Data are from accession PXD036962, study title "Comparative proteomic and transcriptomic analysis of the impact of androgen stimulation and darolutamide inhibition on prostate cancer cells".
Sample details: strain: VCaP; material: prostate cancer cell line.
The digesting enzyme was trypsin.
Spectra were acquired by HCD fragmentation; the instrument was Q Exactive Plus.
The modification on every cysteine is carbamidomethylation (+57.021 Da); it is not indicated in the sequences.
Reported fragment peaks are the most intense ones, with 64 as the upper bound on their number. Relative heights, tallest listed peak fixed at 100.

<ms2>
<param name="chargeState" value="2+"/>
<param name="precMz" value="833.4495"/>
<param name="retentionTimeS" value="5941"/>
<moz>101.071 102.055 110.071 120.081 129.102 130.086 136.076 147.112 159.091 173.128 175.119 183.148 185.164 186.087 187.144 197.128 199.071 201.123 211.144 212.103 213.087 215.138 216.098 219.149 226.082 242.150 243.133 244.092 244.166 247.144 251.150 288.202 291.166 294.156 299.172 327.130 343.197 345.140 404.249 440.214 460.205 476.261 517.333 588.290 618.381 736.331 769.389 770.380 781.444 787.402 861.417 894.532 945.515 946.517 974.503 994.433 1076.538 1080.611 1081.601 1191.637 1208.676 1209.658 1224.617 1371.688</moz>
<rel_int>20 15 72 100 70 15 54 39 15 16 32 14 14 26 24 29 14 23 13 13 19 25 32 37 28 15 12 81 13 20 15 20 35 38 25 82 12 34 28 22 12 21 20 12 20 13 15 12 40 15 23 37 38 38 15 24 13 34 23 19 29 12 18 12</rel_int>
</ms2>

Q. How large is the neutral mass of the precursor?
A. The expression (m/z − 1.00728) × 2 evaluates to 1664.884 Da.

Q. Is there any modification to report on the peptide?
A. No reportable modification.

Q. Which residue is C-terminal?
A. Residue: lysine (K).

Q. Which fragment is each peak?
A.
ion	m/z
b3-H2O+	327.130
b2+	244.092
y1-H2O+	129.102
imm Y	136.076
y7+	781.444
y1+	147.112
y8+	894.532
y3+	291.166
y9+	1080.611
b3+	345.140
a2+	216.098
y10+	1208.676
b2-H2O+	226.082
y4+	404.249
b4-H2O+	440.214
y5+	517.333
imm Q	101.071
y6+	618.381
y10-NH3+	1191.637
imm W	159.091
imm E	102.055
y1-NH3+	130.086
internal TIQ	343.197

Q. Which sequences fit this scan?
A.
- NETIQWLYTLIGSK 99%

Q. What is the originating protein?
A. FH1/FH2 domain-containing protein 3 (FHOD3, Q2V2M9), residues 189 to 202.

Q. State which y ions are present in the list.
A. y1, y3, y4, y5, y6, y7, y8, y9 and y10.